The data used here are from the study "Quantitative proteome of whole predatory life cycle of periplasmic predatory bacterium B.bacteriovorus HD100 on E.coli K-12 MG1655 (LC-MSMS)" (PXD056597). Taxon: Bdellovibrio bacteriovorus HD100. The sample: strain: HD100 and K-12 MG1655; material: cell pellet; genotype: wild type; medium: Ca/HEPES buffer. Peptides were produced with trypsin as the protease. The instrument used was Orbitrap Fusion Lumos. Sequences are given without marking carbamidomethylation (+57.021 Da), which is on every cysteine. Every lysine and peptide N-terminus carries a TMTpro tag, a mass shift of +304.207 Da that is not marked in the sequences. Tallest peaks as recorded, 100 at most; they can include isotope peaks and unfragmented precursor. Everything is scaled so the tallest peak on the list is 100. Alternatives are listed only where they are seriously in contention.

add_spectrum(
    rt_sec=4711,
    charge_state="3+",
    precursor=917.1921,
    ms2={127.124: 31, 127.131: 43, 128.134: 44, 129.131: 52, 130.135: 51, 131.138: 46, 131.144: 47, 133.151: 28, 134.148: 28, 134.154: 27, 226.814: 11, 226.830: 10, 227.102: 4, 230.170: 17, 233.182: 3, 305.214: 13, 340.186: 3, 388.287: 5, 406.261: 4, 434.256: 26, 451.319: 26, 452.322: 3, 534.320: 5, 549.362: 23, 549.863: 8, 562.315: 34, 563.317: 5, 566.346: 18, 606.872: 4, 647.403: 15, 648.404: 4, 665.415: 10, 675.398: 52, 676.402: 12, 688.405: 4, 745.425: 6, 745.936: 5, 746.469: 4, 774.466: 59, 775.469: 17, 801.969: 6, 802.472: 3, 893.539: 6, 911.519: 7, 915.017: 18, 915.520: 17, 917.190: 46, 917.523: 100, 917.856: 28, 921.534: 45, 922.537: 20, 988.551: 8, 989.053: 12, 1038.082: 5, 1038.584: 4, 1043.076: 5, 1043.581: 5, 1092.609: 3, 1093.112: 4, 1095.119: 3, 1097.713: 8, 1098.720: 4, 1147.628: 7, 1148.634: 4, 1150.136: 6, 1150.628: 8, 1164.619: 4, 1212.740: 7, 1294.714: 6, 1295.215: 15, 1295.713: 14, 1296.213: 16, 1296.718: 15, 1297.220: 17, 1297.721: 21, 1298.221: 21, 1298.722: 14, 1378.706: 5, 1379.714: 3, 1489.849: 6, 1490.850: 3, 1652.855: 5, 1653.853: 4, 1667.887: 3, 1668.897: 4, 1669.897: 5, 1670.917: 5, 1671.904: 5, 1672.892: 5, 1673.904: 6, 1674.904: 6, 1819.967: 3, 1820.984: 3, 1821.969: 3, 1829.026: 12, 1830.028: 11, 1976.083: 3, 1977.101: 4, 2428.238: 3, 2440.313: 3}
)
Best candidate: EQIVFPEINYDKVDK
Assignment confidence: 99%
Close rivals: none close
Modified residues: only the fixed ones | Monoisotopic mass: 2748.5520 Da | Mass error: +0.9 ppm | Cleavages seen: 13 of 14 | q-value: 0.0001 | Organism: Bdellovibrio bacteriovorus | Measured neutral mass: 2748.554 Da
Identified fragments:
parent^3+ isotope: 917.523
b_4: 774.466
tag reporter: 129.131
b_3: 675.398
tag reporter: 130.135
tag reporter: 131.144
parent^3+: 917.190
tag reporter: 131.138
b_5: 921.534
tag reporter: 128.134
tag reporter: 127.131
b_2: 562.315
tag reporter: 127.124
parent^3+ 2nd isotope: 917.856
tag reporter: 133.151
tag reporter: 134.148
tag reporter: 134.154
y_1: 451.319
b_1: 434.256
y_4^2+: 549.362
b_5 isotope: 922.537
y_10^2+: 915.017
y_2: 566.346
y_10^2+ isotope: 915.520
b_4 isotope: 775.469
a_3: 647.403
tag ion: 305.214
y_11^2+ isotope: 989.053
y_10: 1829.026
b_3 isotope: 676.402
y_10 isotope: 1830.028
y_3: 665.415
y_11^2+: 988.551
y_4^2+ isotope: 549.863
y_4: 1097.713
b_7: 1147.628
y_5: 1212.740
parent-NH3^3+: 911.519
y_7^2+: 745.425
a_5: 893.539
y_8^2+: 801.969
y_7: 1489.849
b_12^2+: 1043.076
b_12^2+ isotope: 1043.581
a_2: 534.320
b_2 isotope: 563.317
y_12^2+: 1038.082
b_11: 1652.855
y_12^2+ isotope: 1038.584
internal PE: 227.102
y_6^2+: 688.405
a_1: 406.261
y_11 isotope: 1977.101
a_3 isotope: 648.404
b_7 isotope: 1148.634
b_11 isotope: 1653.853
y_4 isotope: 1098.720
a_4: 746.469
b_13^2+ isotope: 1093.112
y_5^2+: 606.872
y_8^2+ isotope: 802.472
y_11: 1976.083
y_1 isotope: 452.322
y_7 isotope: 1490.850
internal PEI: 340.186
b_13^2+: 1092.609